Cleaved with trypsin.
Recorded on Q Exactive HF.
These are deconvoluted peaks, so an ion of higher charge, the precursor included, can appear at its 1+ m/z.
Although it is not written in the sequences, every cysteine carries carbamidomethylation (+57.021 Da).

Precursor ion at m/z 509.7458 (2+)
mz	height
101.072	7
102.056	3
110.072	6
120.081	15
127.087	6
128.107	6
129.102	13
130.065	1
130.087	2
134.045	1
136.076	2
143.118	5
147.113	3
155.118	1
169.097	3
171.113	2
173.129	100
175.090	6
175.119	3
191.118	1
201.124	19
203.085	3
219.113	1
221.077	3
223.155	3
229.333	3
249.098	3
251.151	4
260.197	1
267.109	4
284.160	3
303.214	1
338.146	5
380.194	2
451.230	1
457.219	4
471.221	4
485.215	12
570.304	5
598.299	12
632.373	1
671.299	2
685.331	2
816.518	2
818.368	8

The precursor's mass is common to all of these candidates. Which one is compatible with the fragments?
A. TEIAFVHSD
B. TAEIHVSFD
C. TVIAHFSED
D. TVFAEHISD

D = TVFAEHISD.

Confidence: 99%
Marked peaks: 102.06 is Imm-E | 110.07 is Imm-H | 120.08 is Imm-F | 134.05 is y1 | 173.13 is a2 | 191.12 is internal FA-CO | 201.12 is b2 | 219.11 is internal FA | 221.08 is y2 | 223.16 is internal HI-CO | 249.10 is internal EH-H2O | 251.15 is internal HI | 267.11 is internal EH | 338.15 is internal AEH | 380.19 is internal EHI | 451.23 is internal AEHI | 471.22 is y4 | 485.22 is internal FAEH | 671.30 is y6 | 685.33 is b6 | 818.37 is y7